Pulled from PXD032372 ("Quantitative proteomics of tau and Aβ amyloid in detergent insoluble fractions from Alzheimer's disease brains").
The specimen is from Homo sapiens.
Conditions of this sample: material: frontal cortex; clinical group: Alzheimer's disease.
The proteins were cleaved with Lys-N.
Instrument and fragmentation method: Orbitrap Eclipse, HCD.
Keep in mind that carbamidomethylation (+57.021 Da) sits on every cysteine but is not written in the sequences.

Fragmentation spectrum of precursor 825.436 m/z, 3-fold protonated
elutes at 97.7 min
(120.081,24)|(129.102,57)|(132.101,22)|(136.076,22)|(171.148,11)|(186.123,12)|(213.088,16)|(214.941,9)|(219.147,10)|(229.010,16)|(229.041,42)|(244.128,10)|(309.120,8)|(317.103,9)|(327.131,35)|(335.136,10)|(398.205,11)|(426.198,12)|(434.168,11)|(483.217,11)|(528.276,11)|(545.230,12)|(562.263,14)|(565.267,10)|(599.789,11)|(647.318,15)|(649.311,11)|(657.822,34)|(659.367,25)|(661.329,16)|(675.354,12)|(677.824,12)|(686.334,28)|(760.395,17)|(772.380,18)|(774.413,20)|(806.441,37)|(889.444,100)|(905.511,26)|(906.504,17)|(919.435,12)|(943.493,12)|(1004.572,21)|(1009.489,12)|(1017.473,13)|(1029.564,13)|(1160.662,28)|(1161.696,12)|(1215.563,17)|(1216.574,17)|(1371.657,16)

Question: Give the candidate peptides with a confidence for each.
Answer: KGM(ox)SLNLEPDNVGVVVFGNDKLI, high

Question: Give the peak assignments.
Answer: {"120.081": "Imm-F", "132.101": "y1+", "186.123": "b2+", "213.088": "internal-PD", "244.128": "internal-DK", "327.131": "internal-PDN", "426.198": "internal-PDNV", "434.168": "internal-FGND", "483.217": "internal-PDNVG", "647.318": "b6+", "649.311": "b12-NH3++", "657.822": "b12++", "659.367": "y6+", "677.824": "b13-NH3++", "686.334": "b13++", "760.395": "b7+", "806.441": "y7+", "889.444": "b8+", "905.511": "y8+", "1004.572": "y9+", "1160.662": "y11+", "1215.563": "b11+", "1216.574": "b11+ 13C", "1371.657": "b13+"}

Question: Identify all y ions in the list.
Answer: y1, y6, y7, y8, y9 and y11.